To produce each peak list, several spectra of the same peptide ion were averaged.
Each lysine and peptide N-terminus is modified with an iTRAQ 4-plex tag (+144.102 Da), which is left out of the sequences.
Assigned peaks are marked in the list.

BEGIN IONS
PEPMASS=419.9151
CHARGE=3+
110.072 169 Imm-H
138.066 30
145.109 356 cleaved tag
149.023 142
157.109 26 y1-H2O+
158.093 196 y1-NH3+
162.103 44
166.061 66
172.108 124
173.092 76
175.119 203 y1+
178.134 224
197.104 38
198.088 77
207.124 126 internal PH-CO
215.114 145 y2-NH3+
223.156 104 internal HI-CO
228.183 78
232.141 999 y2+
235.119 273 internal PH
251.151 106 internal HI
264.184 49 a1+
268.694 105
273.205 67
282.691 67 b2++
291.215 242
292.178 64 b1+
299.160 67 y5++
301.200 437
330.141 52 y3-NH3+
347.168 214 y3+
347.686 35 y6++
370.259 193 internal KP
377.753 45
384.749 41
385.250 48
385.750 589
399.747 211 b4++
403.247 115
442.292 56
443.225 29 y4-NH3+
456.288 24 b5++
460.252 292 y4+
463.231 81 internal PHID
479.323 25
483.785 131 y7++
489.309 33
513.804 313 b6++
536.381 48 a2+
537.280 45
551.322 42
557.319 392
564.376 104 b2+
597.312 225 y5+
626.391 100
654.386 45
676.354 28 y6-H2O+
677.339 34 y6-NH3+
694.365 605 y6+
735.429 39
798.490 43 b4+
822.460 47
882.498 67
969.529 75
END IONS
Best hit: FKPHIDGR 0.99
PTMs: only the fixed ones | Formula: C52[13C]6H92N16[15N]2O13 | Bond coverage: 7 of 7 | Order not shown by the fragments: none

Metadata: The sample material stems from Plasmodium falciparum. Fragmented using HCD.